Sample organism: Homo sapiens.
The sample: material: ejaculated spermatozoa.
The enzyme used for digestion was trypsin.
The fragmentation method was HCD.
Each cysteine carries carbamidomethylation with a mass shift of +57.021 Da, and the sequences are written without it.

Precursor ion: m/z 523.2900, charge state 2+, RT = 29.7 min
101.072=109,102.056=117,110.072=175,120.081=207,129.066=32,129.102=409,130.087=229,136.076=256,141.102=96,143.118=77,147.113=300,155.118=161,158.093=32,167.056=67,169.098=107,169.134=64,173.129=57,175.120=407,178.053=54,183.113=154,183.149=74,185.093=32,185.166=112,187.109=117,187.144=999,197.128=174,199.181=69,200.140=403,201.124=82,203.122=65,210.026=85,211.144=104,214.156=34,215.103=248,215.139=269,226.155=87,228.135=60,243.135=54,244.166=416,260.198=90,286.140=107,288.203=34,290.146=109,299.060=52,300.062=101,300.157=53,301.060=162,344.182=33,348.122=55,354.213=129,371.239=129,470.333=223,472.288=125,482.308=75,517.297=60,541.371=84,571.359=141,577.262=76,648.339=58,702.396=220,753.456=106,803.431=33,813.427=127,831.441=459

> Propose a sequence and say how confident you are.
TIEMVTPVR
Confidence in the match: almost certain

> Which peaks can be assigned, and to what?
187.144  a2
831.441  y7
175.120  y1
215.139  b2
702.396  y6
197.128  b2-H2O
571.359  y5
371.239  y3
354.213  y3-NH3
813.427  y7-H2O
472.288  y4
102.056  E immonium
228.135  y4-NH3++
344.182  b3
158.093  y1-NH3

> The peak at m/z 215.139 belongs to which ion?
The signal at m/z 215.139 corresponds to b2, namely the first 2 residues (TI), charge 1+.

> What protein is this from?
Hydrocephalus-inducing protein homolog (HYDIN, Q4G0P3), residues 4837 to 4845.